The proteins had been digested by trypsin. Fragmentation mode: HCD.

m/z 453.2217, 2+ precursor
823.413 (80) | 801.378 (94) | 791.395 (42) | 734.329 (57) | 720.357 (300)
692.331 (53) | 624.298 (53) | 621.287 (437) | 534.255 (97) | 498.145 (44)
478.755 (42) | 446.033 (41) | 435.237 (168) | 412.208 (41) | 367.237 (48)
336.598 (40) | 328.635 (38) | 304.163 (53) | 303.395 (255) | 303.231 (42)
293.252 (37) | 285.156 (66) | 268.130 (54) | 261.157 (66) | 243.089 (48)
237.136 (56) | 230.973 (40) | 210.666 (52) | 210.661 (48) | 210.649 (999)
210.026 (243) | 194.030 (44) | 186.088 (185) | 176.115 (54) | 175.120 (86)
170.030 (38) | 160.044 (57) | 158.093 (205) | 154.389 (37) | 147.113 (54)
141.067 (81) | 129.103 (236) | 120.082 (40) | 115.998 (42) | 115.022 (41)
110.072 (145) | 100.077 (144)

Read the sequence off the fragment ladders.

The 2+ precursor ion, m/z 453.2217, has neutral mass 904.429 Da.

From the C-terminus, the y series, with water plus one proton (19.018) as its origin:
y1 175.120: +156.102 = R
y2 304.163: +129.043 = E
y4 534.255: +230.092 = maybe E + T, or M + V; order not shown
y5 621.287: +87.032 = S
y6 720.357: +99.070 = V
y7 791.395: +71.038 = A
Spacing between the final y ion and MH+: 114.04 = N

We read the b series from the N-terminus, starting from a proton (1.007):
b2 186.088: +185.081 = maybe A + N, or G + Q; order not shown
b3 285.156: +99.068 = V

That gives NAVS{230.092}ER; these steps do not settle the rest.

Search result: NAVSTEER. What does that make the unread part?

230.092 = TE (calculated 230.090)
The whole peptide comes to 904.425 Da, against 904.429 measured.

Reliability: confident
Fragment assignments:
621.29: y(5)
720.36: y(6)
158.09: a(2)
186.09: b(2)
534.26: y(4)
175.12: y(1)
285.16: b(3)
268.13: b(3)-NH3
304.16: y(2)
791.40: y(7)